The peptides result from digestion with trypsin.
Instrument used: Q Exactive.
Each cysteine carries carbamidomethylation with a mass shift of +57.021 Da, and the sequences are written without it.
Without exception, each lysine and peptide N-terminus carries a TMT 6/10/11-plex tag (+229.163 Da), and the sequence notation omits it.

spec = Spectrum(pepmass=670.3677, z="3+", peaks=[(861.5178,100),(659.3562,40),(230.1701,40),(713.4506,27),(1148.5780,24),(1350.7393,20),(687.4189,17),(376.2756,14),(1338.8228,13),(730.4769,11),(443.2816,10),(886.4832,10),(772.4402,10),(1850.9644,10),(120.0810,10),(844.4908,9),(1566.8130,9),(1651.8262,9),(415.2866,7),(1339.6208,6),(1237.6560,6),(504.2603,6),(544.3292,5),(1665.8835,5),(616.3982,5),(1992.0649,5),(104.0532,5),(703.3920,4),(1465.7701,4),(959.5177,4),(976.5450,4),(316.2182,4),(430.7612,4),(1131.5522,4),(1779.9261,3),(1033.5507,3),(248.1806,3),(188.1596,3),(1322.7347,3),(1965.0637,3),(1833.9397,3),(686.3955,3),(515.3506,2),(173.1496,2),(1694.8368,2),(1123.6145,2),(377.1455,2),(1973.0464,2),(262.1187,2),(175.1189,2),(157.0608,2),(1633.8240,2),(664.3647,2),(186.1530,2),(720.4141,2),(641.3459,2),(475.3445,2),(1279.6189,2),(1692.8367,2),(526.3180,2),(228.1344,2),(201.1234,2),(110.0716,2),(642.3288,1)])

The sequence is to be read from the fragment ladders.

Neutral mass 2008.081 Da (precursor m/z 670.3677, 3+).

y ladder (C-terminus first), start = water + proton (19.018):
y1 376.2756: +357.2578 = K(+229.16)
y? 730.4769: +354.2013 = an unread stretch
y? 861.5178: +131.0409 = M
y? 976.5450: +115.0272 = D
y? 1123.6145: +147.0695 = F
y? 1237.6560: +114.0415 = N
y? 1350.7393: +113.0833 = L/I
y? 1465.7701: +115.0308 = D
y? 1566.8130: +101.0429 = T
y? 1665.8835: +99.0705 = V
From the final y ion to the whole peptide (MH+): 343.21 = N with the terminal +229.16

The b ladder begins at 1.007 (a proton) and is read from the N-terminus:
b2 443.2816: +442.2743 = possibly G + R, or N + V, after taking off the terminal +229.16 (order not shown)
b3 544.3292: +101.0476 = T
b4 659.3562: +115.0270 = D
b5 772.4402: +113.0840 = L/I
b6 886.4832: +114.0430 = N
b7 1033.5507: +147.0675 = F
b8 1148.5780: +115.0273 = D
b9 1279.6189: +131.0409 = M
b? 1633.8240: +354.2051 = an unread stretch
From the last b ion up to MH+ less water: 357.25 = K(+229.16)

So far the sequence reads NVTDLNFDM[354.2051 Da]K, with masses in place of the unread parts. Each L may be isoleucine.

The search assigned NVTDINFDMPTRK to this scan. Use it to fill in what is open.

Gap 354.2051 -> PTR (354.202)
Peptide mass: 2008.082 Da (calculated).

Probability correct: 0.99
Fragment matches:
- y5+, 861.5178
- b4+, 659.3562
- tag ion, 230.1701
- y4-NH3+, 713.4506
- b8+, 1148.5780
- y9+, 1350.7393
- y1+, 376.2756
- y4+, 730.4769
- b2+, 443.2816
- b6+, 886.4832
- b5+, 772.4402
- imm F, 120.0810
- y5-NH3+, 844.4908
- y11+, 1566.8130
- a2+, 415.2866
- y8+, 1237.6560
- b3+, 544.3292
- y12+, 1665.8835
- y3-NH3+, 616.3982
- imm M, 104.0532
- y10+, 1465.7701
- y6-NH3+, 959.5177
- y6+, 976.5450
- a1+, 316.2182
- b8-NH3+, 1131.5522
- b7+, 1033.5507
- y2-NH3+, 515.3506
- y7+, 1123.6145
- int(NFD), 377.1455
- int(NF), 262.1187
- b12+, 1633.8240
- prec-H2O+++, 664.3647
- b4-H2O+, 641.3459
- b9+, 1279.6189
- b3-H2O+, 526.3180
- int(IN), 228.1344
- int(VT), 201.1234
- b4-NH3+, 642.3288